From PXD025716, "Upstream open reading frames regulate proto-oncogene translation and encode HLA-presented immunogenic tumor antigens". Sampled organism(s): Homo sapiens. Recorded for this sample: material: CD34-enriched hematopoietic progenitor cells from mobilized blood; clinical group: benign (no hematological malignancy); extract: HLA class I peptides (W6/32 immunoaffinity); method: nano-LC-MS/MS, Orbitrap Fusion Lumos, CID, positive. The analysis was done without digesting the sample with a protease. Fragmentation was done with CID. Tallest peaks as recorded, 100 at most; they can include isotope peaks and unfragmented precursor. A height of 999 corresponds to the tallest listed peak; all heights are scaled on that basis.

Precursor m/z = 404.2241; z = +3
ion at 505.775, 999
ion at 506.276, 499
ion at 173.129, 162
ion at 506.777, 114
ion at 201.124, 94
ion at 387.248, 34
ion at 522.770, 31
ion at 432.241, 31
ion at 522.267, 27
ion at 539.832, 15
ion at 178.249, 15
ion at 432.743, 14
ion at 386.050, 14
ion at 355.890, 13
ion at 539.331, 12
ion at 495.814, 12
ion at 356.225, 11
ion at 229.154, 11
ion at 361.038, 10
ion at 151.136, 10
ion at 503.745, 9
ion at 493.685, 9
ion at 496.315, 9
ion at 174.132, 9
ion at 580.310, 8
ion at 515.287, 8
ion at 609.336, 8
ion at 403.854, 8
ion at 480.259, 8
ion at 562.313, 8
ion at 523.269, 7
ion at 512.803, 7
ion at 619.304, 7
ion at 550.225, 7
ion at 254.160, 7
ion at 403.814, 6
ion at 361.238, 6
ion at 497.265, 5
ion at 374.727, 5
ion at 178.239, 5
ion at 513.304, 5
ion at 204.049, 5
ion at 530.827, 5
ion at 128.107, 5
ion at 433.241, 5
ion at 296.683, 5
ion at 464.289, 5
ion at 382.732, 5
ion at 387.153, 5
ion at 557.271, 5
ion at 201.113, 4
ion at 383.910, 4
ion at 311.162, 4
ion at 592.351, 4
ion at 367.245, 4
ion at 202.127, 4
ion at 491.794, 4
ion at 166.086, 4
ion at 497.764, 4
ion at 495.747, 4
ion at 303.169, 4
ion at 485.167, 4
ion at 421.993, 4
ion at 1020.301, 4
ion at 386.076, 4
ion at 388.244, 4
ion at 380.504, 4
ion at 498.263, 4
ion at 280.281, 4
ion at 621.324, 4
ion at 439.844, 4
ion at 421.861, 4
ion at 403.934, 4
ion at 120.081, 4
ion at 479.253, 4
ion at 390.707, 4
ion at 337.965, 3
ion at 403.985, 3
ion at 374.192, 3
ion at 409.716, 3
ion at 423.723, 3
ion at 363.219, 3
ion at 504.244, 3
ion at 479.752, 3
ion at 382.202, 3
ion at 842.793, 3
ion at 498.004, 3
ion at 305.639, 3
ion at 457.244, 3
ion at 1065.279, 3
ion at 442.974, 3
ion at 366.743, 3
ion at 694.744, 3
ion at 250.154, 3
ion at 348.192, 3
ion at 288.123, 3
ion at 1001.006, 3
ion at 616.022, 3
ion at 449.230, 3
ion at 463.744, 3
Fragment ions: {"464.289": "y4+", "592.351": "y5+ +Q", "374.727": "y6++ +R", "432.241": "y7++ +D", "505.775": "y8++ +F", "562.313": "y9++ +L", "201.124": "b2+ +SL", "348.192": "b3+ +F", "374.192": "b6++ +DRQ", "423.723": "y7-NH3++", "497.265": "y8-NH3++", "173.129": "a2+", "120.081": "imm F", "174.132": "a2+ isotope", "202.127": "b2+ isotope", "432.743": "y7++ isotope", "433.241": "y7++ 2nd isotope", "497.764": "y8-NH3++ isotope", "498.263": "y8-NH3++ 2nd isotope", "506.276": "y8++ isotope", "506.777": "y8++ 2nd isotope"}
Leading candidate: SLFDRQGFLK
P(correct): 0.60
Close rivals: another sequence or form [0.40]